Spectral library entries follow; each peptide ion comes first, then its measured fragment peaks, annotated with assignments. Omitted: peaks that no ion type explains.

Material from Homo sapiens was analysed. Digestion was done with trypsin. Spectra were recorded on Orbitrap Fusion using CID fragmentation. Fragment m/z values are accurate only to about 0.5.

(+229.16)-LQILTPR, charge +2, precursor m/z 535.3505
255.16 45 y2-NH3
272.16 24 y2
315.26 23 a1
343.32 50 b1
356.19 12 y3-NH3
373.25 19 y3
471.36 41 b2
472.32 15 b2 isotope
486.33 19 y4
526.31 85 precursor-H2O 2+
556.38 17 a3
584.46 55 b3
585.43 18 b3 isotope
599.39 25 y5
697.53 60 b4
710.45 11 y6-NH3
727.49 75 y6
728.50 40 y6 isotope
780.51 16 b5-H2O
798.60 100 b5
799.56 60 b5 isotope
895.59 15 b6
896.61 10 b6 isotope
Est. probability: 99%

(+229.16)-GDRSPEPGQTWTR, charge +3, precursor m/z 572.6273
279.75 22 b3 2+
402.28 25 b2
436.40 100 b6 2+
513.51 17 b8 2+
558.40 98 b3
559.32 15 b3 isotope
563.40 69 y4
564.46 19 y4 isotope
577.36 15 b9 2+
658.12 36 y11 2+
721.04 26 b11 2+
748.51 13 y6
762.54 18 b12-H2O 2+
771.49 33 b12 2+
845.46 99 y7
846.42 50 y7 isotope
1071.56 17 y9
Est. probability: 99%

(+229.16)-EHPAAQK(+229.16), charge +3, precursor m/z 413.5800
332.67 54 b4 2+
368.15 24 b5 2+
372.35 100 y5 2+
376.32 19 y1
377.32 5 y1 isotope
407.80 21 precursor-H2O 3+
496.28 79 b2
497.32 16 b2 isotope
504.34 21 y2
505.30 5 y2 isotope
575.37 51 y3
576.38 11 y3 isotope
Est. probability: 99%